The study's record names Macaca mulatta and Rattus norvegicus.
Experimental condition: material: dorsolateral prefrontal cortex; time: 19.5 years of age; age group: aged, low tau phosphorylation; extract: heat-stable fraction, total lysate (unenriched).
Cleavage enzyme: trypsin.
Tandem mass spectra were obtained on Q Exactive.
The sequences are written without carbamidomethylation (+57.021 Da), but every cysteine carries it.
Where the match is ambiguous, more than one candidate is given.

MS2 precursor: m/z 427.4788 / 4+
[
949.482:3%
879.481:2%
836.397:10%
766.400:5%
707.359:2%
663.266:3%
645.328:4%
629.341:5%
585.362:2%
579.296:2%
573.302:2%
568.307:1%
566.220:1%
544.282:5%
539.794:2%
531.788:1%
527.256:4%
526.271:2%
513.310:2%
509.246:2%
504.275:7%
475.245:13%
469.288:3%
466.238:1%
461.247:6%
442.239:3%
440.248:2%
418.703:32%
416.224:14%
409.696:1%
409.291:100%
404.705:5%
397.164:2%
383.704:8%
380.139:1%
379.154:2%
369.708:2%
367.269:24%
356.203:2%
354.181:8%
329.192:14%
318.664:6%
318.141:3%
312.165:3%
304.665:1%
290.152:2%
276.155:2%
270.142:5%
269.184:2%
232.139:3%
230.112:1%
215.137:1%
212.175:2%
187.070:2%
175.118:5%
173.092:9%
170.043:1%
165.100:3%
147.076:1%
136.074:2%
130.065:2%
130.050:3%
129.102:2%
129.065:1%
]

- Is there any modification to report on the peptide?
  The answer is no.

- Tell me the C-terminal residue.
  Arginine (R).

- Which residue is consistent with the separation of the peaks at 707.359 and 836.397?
  Difference 129.038, in line with glutamate (E) (residue mass 129.043).

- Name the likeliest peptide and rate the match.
  ARVDHGAEIITQSPGR (confident)

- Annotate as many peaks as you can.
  {"165.100": "y3 2+", "175.118": "y1", "232.139": "y2", "290.152": "b5 2+", "312.165": "y3-NH3", "318.664": "b6 2+", "329.192": "y3", "354.181": "b7 2+", "409.696": "b8-H2O 2+", "416.224": "y4", "418.703": "b8 2+", "442.239": "b4", "466.238": "b9-H2O 2+", "475.245": "b9 2+", "526.271": "y5-H2O", "527.256": "y5-NH3", "531.788": "b10 2+", "544.282": "y5", "573.302": "b11-H2O 2+", "579.296": "b5", "645.328": "y6", "707.359": "b7", "836.397": "b8", "949.482": "b9"}

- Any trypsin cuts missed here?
  1 in total, after R2.

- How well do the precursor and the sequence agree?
  The error is +0.1 ppm, given a calculated m/z of 427.4788.